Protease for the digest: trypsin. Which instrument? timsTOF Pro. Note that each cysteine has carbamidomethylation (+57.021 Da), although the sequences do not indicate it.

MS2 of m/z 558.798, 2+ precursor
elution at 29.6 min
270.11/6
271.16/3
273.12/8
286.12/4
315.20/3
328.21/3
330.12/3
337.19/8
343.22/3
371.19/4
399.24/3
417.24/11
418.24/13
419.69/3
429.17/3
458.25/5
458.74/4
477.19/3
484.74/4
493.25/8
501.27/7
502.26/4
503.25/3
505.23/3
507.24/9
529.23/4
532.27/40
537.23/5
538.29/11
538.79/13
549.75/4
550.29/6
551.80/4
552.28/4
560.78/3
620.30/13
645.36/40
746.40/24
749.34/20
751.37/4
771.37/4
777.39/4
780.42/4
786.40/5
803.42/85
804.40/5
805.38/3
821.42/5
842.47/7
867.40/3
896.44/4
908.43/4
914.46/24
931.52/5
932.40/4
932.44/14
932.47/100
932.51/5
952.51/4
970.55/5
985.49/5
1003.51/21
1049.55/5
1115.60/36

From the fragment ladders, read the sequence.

The precursor at m/z 558.798, charge 2+, has a neutral mass of 1115.581 Da.

y ions in order from the C-terminus, measured from water plus a proton (19.018):
y(n) 417.24: +398.22 = a gap (residues unknown)
y(n) 532.27: +115.03 = D
y(n) 645.36: +113.09 = L/I
y(n) 746.40: +101.04 = T
y(n) 803.42: +57.02 = G
y(n) 932.47: +129.05 = E
y(n) 1003.51: +71.04 = A
Step from the final y ion to the whole peptide (MH+): 113.08 = L/I

Combined: LAEGTLD[gap 398.22]. These steps give only the mass of each gap. Each L may be isoleucine.

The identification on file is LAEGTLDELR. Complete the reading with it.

398.22 = ELR (calculated 398.228)
Peptide mass: 1115.582 Da (calculated).

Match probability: 0.99
Peaks accounted for: y3 (417.24) | y4 (532.27) | y5 (645.36) | y6 (746.40) | y7 (803.42) | y8 (932.47) | y9 (1003.51) | y9++ (502.26) | b4 (371.19) | y3-H2O (399.24) | y7-NH3 (786.40) | y8-H2O (914.46) | y9-H2O (985.49) | y9-H2O++ (493.25) | precursor-NH3++ (550.29)